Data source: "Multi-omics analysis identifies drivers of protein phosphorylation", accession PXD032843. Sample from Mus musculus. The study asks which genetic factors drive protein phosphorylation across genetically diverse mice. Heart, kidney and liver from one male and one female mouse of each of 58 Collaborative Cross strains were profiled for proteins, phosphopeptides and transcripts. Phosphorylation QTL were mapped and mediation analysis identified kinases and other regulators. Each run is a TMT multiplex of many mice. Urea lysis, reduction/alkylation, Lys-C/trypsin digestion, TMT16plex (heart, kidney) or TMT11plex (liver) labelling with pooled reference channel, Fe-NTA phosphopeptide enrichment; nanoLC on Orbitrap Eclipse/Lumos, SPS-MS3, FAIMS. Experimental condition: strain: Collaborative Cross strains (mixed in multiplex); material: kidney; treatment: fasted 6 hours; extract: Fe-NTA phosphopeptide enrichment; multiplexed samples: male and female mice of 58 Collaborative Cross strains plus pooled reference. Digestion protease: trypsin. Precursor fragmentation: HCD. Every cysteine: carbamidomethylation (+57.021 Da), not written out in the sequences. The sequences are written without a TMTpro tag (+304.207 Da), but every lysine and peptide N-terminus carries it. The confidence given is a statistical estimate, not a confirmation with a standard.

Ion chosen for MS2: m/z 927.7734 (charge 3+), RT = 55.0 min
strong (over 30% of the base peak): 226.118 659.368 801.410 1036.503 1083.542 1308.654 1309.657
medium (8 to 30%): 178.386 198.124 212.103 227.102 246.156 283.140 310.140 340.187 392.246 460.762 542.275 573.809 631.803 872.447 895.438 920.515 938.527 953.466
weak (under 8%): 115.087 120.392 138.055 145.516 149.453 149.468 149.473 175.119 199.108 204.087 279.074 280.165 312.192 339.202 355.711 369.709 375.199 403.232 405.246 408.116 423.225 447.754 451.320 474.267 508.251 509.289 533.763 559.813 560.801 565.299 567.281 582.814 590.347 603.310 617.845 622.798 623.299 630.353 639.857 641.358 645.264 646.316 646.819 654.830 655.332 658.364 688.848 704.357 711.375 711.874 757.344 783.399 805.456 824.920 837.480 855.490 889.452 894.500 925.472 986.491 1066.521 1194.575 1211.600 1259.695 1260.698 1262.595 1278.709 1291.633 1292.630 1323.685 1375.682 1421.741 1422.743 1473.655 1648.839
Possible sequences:
#1 SPTS[+79.9663]PVT[+79.9663]PELPQPNAPTEVEAR	98%
Modified residues: phosphorylation on S4 and phosphorylation on T7; Theoretical neutral mass: 2780.2996 Da; Mass error: -0.4 ppm; Bonds covered: 17 of 21; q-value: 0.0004; Measured neutral mass: 2780.298 Da
What each peak is: 175.119 y1 +R; 246.156 y2 +A; 375.199 y3 +E; 474.267 y4 +V; 603.310 y5 +E; 704.357 y6 +T; 801.410 y7 +P; 872.447 y8 +A; 986.491 y9 +N; 1083.542 y10 +P; 542.275 y10^2; 1211.600 y11 +Q; 1308.654 y12 +P; 654.830 y12^2; 1421.741 y13 +L; 711.375 y13^2; 392.246 b1 +S; 590.347 b3 +PT; 757.344 b4 +S[+79.9663]; 953.466 b6 +PV; 1473.655 b10; 783.399 y7-18; 1066.521 y10-17; 533.763 y10-17^2; 1194.575 y11-17; 1291.633 y12-17; 646.316 y12-17^2; 659.368 b4-98; 855.490 b6-98; 1036.503 b7-98; 1262.595 b9-98; 1375.682 b10-98; 925.472 a6; 198.124 PQ-28 internal; 199.108 PT internal; 212.103 PN internal; 226.118 PQ internal; 227.102 PE internal; 279.074 T[+79.9663]P internal; 283.140 PNA internal; 339.202 LPQ internal; 340.187 PEL internal; 408.116 T[+79.9663]PE internal; 508.251 PQPNA internal; 565.299 PELPQ internal; 646.819 y12-17^2 13C; 655.332 y12^2 13C; 1292.630 y12-17 13C; 1309.657 y12 13C; 1422.743 y13 13C